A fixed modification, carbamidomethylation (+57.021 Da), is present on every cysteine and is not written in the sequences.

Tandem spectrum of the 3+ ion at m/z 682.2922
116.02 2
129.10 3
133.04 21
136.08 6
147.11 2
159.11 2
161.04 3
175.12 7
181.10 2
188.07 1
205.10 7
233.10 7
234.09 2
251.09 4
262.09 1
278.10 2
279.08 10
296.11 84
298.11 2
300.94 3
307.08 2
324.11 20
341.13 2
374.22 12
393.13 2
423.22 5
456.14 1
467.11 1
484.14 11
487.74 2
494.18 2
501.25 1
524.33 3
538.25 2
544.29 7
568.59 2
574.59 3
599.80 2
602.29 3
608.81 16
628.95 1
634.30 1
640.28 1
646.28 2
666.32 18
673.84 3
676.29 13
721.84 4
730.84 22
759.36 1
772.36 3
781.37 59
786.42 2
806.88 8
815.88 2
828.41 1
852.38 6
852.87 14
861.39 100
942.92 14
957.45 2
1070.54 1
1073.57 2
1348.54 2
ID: CYCTEDELEAERDAQR [99%]
Mods: only the fixed ones; Chemical formula: C80H125N25O34S2; Calculated monoisotopic mass: 2043.8262 Da; Precursor mass error: +13.9 ppm; Cleavages seen: 11 of 15; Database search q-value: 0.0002; Protein match: Glutamate--tRNA ligase (gltX, A0AAW8RAL4); Location: 108-123; Protein's organism: Carnobacterium divergens
Fragment matches: 175.12 [y1], 374.22 [y3], 423.22 [y7^2], 487.74 [y8^2], 544.29 [y9^2], 608.81 [y10^2], 666.32 [y11^2], 730.84 [y12^2], 781.37 [y13^2], 861.39 [y14^2], 574.59 [y14^3], 942.92 [y15^2], 628.95 [y15^3], 324.11 [b2], 484.14 [b3], 828.41 [y7-NH3], 957.45 [y8-NH3], 1070.54 [y9-NH3], 599.80 [y10-H2O^2], 721.84 [y12-H2O^2], 772.36 [y13-H2O^2], 852.38 [y14-H2O^2], 852.87 [y14-NH3^2], 133.04 [a1], 296.11 [a2], 456.14 [a3], 676.29 [parent-H2O^3], 234.09 [int. CT-CO], 262.09 [int. CT], 136.08 [immonium Y]

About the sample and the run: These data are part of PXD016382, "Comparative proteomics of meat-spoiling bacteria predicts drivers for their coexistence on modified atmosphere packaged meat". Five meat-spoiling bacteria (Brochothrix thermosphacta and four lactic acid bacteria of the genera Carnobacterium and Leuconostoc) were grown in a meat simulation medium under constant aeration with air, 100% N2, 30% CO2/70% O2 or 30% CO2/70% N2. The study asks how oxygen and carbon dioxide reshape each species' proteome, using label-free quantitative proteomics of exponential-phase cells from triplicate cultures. Sample conditions: material: bacterial cells; medium: meat simulation medium; time: exponential growth phase. The protein sample was treated with trypsin for digestion. Fragmentation was carried out by HCD, with Q Exactive HF-X as the instrument.